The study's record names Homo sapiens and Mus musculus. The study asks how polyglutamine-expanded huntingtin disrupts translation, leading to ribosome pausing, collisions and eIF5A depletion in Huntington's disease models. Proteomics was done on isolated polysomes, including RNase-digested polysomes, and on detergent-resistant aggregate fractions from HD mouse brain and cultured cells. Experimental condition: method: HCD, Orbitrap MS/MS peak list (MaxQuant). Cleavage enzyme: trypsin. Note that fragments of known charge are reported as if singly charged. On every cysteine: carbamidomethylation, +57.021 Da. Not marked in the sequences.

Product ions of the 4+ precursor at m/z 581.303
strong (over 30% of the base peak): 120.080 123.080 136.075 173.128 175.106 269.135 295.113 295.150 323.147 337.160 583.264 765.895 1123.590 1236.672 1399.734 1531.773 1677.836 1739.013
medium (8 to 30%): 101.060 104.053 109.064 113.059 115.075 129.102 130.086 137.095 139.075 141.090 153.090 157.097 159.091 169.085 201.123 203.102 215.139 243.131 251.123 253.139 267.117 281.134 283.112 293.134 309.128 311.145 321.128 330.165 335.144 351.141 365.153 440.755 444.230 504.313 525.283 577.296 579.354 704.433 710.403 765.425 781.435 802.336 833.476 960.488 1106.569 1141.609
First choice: TTSLELFMYLNEVAGKHGVGR (confidence 99%)
PTMs: none; Share of listed intensity explained: 40%; Bonds covered: 11 of 20; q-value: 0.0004; Protein: Argininosuccinate synthase (Ass1, P16460); Protein's organism: Mus musculus; Residues the ladder does not order: S3-L4, E5-L6, N11-E12, G15-K16, H17-R21
Annotated peaks:
525.283	y5
710.403	y7 +GK
781.435	y8 +A
440.755	y9²⁺ +V
1123.590	y11 +NE
1236.672	y12 +L
1399.734	y13 +Y
765.895	y14²⁺ +M
1677.836	y15 +F
960.488	y17²⁺ +EL
203.102	b2 +TT
1106.569	y11-NH3
175.106	a2
330.165	int SLE
104.053	imm M
120.080	imm F
136.075	imm Y